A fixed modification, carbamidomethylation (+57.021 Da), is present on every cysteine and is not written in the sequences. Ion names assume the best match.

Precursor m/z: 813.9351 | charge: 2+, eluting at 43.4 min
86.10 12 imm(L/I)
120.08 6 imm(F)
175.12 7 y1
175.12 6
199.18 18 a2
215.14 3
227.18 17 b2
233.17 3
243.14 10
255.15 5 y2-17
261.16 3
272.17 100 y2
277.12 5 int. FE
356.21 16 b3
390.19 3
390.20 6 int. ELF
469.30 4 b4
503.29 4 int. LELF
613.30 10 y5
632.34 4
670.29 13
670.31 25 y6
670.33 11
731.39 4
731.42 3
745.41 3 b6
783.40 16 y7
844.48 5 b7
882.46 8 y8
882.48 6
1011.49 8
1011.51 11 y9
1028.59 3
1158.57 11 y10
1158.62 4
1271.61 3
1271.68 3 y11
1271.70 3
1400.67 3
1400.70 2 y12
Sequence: LLELFEVIGPEDPR 99%
Formula: C75H119N17O23; Theoretical neutral mass: 1625.8665 Da; Share of listed intensity explained: 76%; Backbone bonds with an ion: 10 of 13; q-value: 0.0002; Observed mass: 1625.856 Da; Residues the ladder does not order: P10-D12

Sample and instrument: The material is from Streptomyces globisporus. Streptomyces isolates from the rhizosphere of wild medicinal plants are screened for novel bioactive compounds, with shotgun proteomics used to support discovery and characterization. Isolates were grown in ISP-4 broth for three days and their intracellular proteins were profiled. Sample conditions: material: mycelium; setting: rhizosphere isolate of wild medicinal plants; medium: ISP-4 broth; time: 3 days growth; extract: intracellular proteins, tryptic digest. Digested with trypsin. The peptides were measured on TripleTOF 5600.